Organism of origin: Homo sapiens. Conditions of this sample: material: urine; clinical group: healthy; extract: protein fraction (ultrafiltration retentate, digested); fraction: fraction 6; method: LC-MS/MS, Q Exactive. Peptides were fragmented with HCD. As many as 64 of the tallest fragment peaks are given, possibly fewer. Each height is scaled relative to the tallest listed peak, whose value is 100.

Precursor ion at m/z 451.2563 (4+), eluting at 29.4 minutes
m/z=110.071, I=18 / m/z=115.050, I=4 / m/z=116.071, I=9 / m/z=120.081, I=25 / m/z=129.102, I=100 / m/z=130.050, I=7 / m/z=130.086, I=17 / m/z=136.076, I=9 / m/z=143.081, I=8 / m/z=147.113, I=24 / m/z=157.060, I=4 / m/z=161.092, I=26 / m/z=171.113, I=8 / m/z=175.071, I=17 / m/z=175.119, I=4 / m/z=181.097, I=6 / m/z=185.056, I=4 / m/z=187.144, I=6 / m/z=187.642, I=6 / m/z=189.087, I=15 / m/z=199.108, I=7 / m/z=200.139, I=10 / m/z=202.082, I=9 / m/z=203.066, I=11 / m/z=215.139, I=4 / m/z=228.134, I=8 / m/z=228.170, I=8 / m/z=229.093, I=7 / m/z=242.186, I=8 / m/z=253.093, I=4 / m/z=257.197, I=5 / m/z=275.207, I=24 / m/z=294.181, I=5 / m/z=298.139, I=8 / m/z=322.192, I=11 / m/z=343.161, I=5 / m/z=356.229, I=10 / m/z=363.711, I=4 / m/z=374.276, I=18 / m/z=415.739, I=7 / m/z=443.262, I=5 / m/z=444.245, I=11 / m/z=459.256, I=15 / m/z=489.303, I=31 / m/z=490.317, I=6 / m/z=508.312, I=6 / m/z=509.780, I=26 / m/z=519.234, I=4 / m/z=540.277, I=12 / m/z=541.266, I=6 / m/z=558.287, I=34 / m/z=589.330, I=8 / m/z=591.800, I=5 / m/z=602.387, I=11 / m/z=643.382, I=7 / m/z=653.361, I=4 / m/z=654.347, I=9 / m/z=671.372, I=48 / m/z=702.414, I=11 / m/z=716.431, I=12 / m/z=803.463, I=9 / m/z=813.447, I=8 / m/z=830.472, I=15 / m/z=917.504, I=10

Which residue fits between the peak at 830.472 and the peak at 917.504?
Measured gap 87.032 versus residue mass 87.032: a match to serine (S).

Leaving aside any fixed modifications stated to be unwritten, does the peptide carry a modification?
Nope.

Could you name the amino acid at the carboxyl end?
It is lysine (K).

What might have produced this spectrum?
DSLKNILTSNNIDVKK (99%)

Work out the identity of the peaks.
129.102,y1-H2O
671.372,b6
558.287,b5
489.303,y4
161.092,TS-CO internal
509.780,y9^2+
147.113,y1
275.207,y2
374.276,y3
175.071,a2
130.086,y1-NH3
459.256,y8^2+
830.472,y7
189.087,TS internal
716.431,y6
540.277,b5-H2O
444.245,b4
602.387,y5
203.066,b2
917.504,y8
356.229,LKN internal
200.139,NI-CO internal
654.347,b6-NH3
202.082,SN internal
228.170,VK internal
228.134,NI internal
242.186,LK internal
298.139,b3-H2O
813.447,y7-NH3
229.093,NN internal
415.739,y7^2+
187.144,LT-CO internal
541.266,b5-NH3
187.642,y3^2+
443.262,SLKN internal
343.161,NID internal
257.197,y2-H2O
653.361,b6-H2O
215.139,LT internal
185.056,b2-H2O

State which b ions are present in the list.
b2, b4, b5 and b6.

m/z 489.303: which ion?
The ion y4 accounts for m/z 489.303: the last 4 residues (DVKK), charge 1+.

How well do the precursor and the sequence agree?
The deviation from the calculated m/z of 451.2559 is +0.9 ppm.

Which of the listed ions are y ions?
y1, y2, y3, y4, y5, y6, y7, y8 and y9.